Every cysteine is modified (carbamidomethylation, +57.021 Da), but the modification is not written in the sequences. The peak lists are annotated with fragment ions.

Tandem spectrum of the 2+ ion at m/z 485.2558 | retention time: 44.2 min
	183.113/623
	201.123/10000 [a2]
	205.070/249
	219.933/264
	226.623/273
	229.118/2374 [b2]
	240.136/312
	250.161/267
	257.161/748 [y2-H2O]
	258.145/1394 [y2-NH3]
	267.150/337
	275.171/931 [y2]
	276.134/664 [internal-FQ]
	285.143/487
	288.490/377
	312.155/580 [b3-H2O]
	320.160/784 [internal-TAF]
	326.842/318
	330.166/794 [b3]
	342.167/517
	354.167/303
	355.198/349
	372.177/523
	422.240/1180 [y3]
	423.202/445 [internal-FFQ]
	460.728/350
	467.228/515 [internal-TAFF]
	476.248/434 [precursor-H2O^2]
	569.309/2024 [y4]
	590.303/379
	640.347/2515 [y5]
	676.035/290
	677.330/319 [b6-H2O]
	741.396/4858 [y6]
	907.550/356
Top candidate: DLTAFFQK
Estimated confidence: 99%
Molecular formula: C46H68N10O13; Intensity explained: 82%; Cleavages seen: 5 of 7; From protein: Dienelactone hydrolase domain-containing protein (CTHT_0013300, G0S1E4); Order not fixed by the main ion series: D1-L2, Q7-K8

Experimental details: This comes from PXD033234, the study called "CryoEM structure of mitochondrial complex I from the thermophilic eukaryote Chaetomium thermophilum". organism=Thermochaetoides thermophila. The sample: material: purified mitochondrial complex I. Digest: trypsin. Instrument used: Orbitrap Fusion Lumos. Fragmentation used: HCD.